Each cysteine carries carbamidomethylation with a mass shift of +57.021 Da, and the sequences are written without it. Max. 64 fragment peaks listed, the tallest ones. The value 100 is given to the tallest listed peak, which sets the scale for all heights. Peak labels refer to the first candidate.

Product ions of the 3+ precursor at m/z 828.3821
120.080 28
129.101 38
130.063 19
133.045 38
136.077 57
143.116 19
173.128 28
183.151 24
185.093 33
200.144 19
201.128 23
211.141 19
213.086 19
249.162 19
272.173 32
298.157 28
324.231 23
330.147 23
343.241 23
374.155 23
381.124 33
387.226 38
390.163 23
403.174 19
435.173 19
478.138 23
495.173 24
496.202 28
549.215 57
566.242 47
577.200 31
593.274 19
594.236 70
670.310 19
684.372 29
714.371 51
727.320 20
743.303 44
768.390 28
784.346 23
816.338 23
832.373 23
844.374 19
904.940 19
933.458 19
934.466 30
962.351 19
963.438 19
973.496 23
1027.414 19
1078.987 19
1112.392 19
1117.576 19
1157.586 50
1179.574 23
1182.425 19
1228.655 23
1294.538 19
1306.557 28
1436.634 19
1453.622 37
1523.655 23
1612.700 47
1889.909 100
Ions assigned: 844.374 y7; 1306.557 y11; 1453.622 y12; 1889.909 y16; 381.124 b3; 495.173 b4; 594.236 b5; 129.101 y1-H2O; 478.138 b4-NH3; 577.200 b5-NH3; 566.242 a5; 324.231 internal PLL; 120.080 imm(F); 136.077 imm(Y)
Likeliest peptide: YGCNVPLLLM[+15.9949]NSFNTHDDTQK, probability 90%
Share of listed intensity explained: 30%
Bond coverage: 6 of 20
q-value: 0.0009
Precursor neutral mass: 2482.124 Da
Stretches of unproven order: Y1-C3, P6-L9, N11-N14, T15-K21

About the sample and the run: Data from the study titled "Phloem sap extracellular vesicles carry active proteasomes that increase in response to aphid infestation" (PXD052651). The sample analysed here came from Cucumis melo var. momordica. The sample: material: phloem sap extracellular vesicles. The sample was digested using trypsin. Measurements were performed with TripleTOF 5600 as the instrument.